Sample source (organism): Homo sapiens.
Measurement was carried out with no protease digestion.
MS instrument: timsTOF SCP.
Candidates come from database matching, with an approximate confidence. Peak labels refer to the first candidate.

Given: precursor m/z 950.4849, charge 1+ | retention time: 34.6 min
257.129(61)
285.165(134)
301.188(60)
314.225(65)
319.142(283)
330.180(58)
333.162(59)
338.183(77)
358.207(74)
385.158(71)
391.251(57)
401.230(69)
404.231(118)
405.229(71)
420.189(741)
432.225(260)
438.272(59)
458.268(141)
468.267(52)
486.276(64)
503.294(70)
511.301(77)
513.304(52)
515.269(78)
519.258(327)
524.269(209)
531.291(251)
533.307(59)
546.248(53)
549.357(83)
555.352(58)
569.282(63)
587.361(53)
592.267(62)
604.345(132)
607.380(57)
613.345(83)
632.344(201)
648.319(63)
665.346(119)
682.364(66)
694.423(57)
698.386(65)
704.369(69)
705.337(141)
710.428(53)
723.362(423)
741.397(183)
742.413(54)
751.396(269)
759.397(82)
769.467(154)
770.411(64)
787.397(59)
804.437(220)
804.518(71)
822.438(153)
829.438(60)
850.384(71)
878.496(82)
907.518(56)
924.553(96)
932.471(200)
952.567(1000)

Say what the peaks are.
* 319.142 = y2
* 420.189 = y3
* 519.258 = y4
* 723.362 = y6
* 822.438 = y7
* 285.165 = b4
* 432.225 = b5
* 531.291 = b6
* 632.344 = b7
* 648.319 = y5-H2O
* 705.337 = y6-H2O
* 751.396 = b8-H2O
* 404.231 = a5
* 503.294 = a6
* 604.345 = a7
* 932.471 = precursor-H2O
* 338.183 = internal VTH

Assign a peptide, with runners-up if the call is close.
GAVGFVTHY (secure, 99%)

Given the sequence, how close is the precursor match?
The theoretical m/z is 950.4730, which gives an error of +12.5 ppm.